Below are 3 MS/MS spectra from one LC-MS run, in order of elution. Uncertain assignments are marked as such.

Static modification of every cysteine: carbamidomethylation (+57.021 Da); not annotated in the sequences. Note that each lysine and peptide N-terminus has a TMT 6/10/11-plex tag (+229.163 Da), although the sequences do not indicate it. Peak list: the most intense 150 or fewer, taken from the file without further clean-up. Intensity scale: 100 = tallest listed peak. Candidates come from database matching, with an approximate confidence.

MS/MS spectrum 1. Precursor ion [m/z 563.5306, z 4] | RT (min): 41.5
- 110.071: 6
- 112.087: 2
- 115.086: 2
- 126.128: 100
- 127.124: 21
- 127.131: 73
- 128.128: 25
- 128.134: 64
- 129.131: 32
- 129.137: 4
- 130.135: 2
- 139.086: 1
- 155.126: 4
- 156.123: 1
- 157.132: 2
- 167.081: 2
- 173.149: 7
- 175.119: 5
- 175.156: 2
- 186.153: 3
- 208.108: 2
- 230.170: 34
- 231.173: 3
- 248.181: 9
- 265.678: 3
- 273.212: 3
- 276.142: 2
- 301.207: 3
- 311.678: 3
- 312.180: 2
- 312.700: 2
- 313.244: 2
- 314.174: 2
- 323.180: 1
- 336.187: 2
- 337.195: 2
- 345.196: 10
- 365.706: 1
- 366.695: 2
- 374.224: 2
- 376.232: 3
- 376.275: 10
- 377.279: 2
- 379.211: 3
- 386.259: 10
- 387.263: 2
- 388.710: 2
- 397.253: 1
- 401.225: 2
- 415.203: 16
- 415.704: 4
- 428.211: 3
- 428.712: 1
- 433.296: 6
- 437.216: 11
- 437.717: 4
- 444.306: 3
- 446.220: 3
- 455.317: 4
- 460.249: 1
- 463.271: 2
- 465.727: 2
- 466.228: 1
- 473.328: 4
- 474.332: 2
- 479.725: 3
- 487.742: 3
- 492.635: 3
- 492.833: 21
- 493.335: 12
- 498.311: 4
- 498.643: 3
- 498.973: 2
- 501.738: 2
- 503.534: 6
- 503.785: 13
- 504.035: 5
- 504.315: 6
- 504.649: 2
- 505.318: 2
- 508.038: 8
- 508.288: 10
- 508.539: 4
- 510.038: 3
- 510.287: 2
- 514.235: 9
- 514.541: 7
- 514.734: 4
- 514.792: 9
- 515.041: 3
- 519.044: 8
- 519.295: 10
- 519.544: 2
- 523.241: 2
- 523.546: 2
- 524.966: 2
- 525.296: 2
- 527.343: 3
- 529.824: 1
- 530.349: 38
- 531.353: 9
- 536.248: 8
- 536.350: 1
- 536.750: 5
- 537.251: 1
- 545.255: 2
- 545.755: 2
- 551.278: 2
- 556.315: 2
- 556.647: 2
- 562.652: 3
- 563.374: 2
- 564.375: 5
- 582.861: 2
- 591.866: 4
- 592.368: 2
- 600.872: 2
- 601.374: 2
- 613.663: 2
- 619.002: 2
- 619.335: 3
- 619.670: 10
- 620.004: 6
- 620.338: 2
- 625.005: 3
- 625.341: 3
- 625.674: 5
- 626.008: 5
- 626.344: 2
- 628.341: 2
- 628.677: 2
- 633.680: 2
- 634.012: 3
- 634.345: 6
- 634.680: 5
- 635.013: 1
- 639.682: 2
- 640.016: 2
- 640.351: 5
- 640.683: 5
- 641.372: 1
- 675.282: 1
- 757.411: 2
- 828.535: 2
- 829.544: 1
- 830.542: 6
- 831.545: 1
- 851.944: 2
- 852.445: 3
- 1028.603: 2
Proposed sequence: DTS[Phospho]RSDES[Phospho]PKPGK
Confidence: weak
Next best: DT[Phospho]SRSDES[Phospho]PKPGK, very weak; DTSRS[Phospho]DES[Phospho]PKPGK, very weak
These differ only in where the modification sits.
From protein: Anillin (ANLN, Q9NQW6)
Assigned peaks (top candidate): 112.087 (immonium R-NH3), 126.128 (reporter ion), 127.124 (reporter ion), 127.131 (reporter ion), 128.128 (reporter ion), 128.134 (reporter ion), 129.131 (reporter ion), 129.137 (reporter ion), 130.135 (reporter ion), 230.170 (intact tag), 231.173 (intact tag 13C), 265.678 (y3 2+), 336.187 (b4-H3PO4 2+), 345.196 (b1), 376.275 (y1), 377.279 (y1 13C), 433.296 (y2), 437.216 (b6-H3PO4 2+), 437.717 (b6-H3PO4 2+ 13C), 444.306 (y4 2+), 492.833 (y5 2+), 493.335 (y5 2+ 13C), 501.738 (b7-H3PO4 2+), 527.343 (y6-H3PO4 2+), 530.349 (y3), 531.353 (y3 13C), 591.866 (y7-H3PO4 2+), 592.368 (y7-H3PO4 2+ 13C)

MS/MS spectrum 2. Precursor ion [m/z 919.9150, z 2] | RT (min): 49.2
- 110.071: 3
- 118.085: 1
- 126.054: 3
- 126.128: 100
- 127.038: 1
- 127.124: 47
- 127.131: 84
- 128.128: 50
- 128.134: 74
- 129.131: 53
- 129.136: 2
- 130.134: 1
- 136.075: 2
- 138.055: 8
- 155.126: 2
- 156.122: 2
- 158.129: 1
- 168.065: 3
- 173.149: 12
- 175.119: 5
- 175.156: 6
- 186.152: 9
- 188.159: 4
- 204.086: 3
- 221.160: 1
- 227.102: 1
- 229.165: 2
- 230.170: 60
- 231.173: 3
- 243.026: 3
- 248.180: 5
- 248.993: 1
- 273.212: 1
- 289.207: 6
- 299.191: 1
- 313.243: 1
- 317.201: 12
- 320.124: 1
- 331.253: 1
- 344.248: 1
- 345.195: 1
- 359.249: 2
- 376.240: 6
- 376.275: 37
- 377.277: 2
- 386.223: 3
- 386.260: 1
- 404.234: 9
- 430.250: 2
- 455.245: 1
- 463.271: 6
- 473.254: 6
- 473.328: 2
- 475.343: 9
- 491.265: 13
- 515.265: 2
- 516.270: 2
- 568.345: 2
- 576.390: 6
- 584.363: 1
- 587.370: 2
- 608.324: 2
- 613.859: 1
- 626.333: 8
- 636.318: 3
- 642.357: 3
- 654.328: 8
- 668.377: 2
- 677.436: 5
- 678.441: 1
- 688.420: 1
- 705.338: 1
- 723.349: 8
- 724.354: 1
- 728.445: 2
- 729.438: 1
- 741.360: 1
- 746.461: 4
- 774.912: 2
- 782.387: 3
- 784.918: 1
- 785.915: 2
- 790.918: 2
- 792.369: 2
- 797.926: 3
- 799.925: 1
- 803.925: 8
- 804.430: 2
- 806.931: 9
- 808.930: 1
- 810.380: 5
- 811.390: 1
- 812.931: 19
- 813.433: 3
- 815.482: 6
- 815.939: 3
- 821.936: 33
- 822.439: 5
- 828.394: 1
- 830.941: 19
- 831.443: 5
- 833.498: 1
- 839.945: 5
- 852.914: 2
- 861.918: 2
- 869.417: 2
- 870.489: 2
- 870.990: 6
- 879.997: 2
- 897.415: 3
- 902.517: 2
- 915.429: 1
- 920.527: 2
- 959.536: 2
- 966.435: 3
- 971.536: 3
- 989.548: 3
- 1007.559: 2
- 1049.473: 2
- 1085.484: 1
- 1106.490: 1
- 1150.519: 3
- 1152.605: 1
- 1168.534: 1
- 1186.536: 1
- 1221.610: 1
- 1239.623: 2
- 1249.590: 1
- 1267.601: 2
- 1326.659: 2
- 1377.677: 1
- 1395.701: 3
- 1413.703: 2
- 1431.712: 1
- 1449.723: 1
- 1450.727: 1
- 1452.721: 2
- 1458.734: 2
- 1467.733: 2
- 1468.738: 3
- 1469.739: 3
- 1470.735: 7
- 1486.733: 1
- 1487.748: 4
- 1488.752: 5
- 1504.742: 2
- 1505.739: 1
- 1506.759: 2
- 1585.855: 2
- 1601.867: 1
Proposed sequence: SSSYSS[Phospho]SS[Phospho]TTVK
Confidence: weak
Next best: SSSYSSS[Phospho]S[Phospho]TTVK, very weak; SSSYS[Phospho]SSS[Phospho]TTVK, very weak
These differ only in where the modification sits.
From protein: Proteinase-activated receptor 2 (F2RL1, P55085)
Assigned peaks (top candidate): 126.128 (reporter ion), 127.124 (reporter ion), 127.131 (reporter ion), 128.128 (reporter ion), 128.134 (reporter ion), 129.131 (reporter ion), 129.136 (reporter ion), 130.134 (reporter ion), 136.075 (immonium Y), 230.170 (intact tag), 231.173 (intact tag 13C), 289.207 (a1), 317.201 (b1), 359.249 (y1-NH3), 376.240 (a2), 376.275 (y1), 377.277 (y1 13C), 386.223 (b2-H2O), 404.234 (b2), 463.271 (a3), 473.254 (b3-H2O), 475.343 (y2), 491.265 (b3), 576.390 (y3), 626.333 (a4), 636.318 (b4-H2O), 654.328 (b4), 677.436 (y4), 678.441 (y4 13C), 723.349 (b5-H2O), 724.354 (b5-H2O 13C), 741.360 (b5), 746.461 (y5-H3PO4), 810.380 (b6-H3PO4), 811.390 (b6-H3PO4 13C), 833.498 (y6-H3PO4), 897.415 (b7-H3PO4)

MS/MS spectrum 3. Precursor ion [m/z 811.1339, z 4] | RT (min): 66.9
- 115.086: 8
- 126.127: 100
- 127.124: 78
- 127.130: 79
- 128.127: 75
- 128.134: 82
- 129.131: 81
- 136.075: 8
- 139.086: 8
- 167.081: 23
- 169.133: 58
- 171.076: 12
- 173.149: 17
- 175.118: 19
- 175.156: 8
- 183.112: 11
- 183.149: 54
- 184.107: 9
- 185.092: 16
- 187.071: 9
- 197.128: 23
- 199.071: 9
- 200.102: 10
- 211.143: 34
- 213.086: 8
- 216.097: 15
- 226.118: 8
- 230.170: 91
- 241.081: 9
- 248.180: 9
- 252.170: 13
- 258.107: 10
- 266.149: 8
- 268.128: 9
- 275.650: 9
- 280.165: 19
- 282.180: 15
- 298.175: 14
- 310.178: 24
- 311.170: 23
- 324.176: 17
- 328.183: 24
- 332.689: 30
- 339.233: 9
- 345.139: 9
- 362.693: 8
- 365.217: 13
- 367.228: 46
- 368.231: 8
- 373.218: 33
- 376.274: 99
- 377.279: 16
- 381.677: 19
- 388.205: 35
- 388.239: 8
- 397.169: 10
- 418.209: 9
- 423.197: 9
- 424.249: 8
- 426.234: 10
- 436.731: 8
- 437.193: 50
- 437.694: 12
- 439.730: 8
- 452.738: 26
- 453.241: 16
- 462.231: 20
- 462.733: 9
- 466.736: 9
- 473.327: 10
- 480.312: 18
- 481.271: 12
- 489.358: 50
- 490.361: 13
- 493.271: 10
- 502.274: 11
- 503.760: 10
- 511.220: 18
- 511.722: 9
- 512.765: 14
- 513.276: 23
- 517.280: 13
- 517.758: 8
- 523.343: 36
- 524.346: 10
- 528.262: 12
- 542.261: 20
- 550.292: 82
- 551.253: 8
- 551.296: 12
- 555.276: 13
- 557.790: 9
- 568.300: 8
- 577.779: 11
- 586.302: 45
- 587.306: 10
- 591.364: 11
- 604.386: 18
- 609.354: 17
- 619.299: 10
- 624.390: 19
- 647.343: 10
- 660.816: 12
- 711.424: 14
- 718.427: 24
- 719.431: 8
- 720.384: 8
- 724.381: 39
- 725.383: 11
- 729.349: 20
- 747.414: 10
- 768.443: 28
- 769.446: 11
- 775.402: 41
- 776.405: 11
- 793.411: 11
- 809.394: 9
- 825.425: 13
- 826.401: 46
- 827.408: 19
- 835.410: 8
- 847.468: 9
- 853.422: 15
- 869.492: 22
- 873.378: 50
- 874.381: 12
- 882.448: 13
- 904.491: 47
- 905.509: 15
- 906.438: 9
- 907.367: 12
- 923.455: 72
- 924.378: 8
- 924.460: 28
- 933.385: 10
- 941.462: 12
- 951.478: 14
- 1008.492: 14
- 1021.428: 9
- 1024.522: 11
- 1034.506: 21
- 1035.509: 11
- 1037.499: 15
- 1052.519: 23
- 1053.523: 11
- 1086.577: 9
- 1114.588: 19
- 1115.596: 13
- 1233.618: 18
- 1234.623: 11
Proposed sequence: HGGS[Phospho]PQPLATTPLSQEPVNPPSEAS[Phospho]PTR
Confidence: strong
Precursor mass error: +0.3 ppm
Intensity explained: 49%
From protein: Serine/arginine repetitive matrix protein 2 (SRRM2, Q9UQ35)
Assigned peaks: 126.127 (reporter ion), 127.124 (reporter ion), 127.130 (reporter ion), 128.127 (reporter ion), 128.134 (reporter ion), 129.131 (reporter ion), 175.118 (y1), 230.170 (intact tag), 275.650 (b4-H3PO4 2+), 280.165 (internal-PLS-H2O), 282.180 (internal-PLA), 298.175 (internal-PLS), 311.170 (internal-PVN), 324.176 (b5-H3PO4 2+), 339.233 (a1), 345.139 (internal-SQE), 367.228 (b1), 368.231 (b1 13C), 373.218 (y3), 388.205 (b6-H3PO4 2+), 424.249 (b2), 426.234 (internal-PLSQ), 436.731 (b7-H3PO4 2+), 437.193 (b6 2+), 437.694 (b6 2+ 13C), 462.231 (y9-H3PO4 2+), 462.733 (y9-H3PO4 2+ 13C), 481.271 (b3), 493.271 (b8-H3PO4 2+), 511.220 (y9 2+), 511.722 (y9 2+ 13C), 513.276 (y5-H3PO4), 542.261 (b8 2+), 550.292 (b4-H3PO4), 551.296 (b4-H3PO4 13C), 555.276 (internal-PLSQE), 577.779 (b9 2+), 619.299 (b10-H2O 2+), 647.343 (b5-H3PO4), 729.349 (y7-H3PO4), 775.402 (b6-H3PO4), 776.405 (b6-H3PO4 13C), 826.401 (y8-H3PO4), 827.408 (y8-H3PO4 13C), 873.378 (b6), 874.381 (b6 13C), 923.455 (y9-H3PO4), 924.378 (y8), 924.460 (y9-H3PO4 13C), 1021.428 (y9), 1037.499 (y10-H3PO4), 1233.618 (y12-H3PO4), 1234.623 (y12-H3PO4 13C)

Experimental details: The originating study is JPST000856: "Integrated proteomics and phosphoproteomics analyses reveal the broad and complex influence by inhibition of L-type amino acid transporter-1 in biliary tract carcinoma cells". The analysed material came from Homo sapiens. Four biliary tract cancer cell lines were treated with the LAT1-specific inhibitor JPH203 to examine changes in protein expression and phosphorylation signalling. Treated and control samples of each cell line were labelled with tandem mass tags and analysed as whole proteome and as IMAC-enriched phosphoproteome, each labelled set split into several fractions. Recorded for this sample: strain: HuCCT1; material: biliary tract cancer cells; extract: IMAC phosphopeptide enrichment. Protein cleavage by trypsin. Acquired on Q Exactive.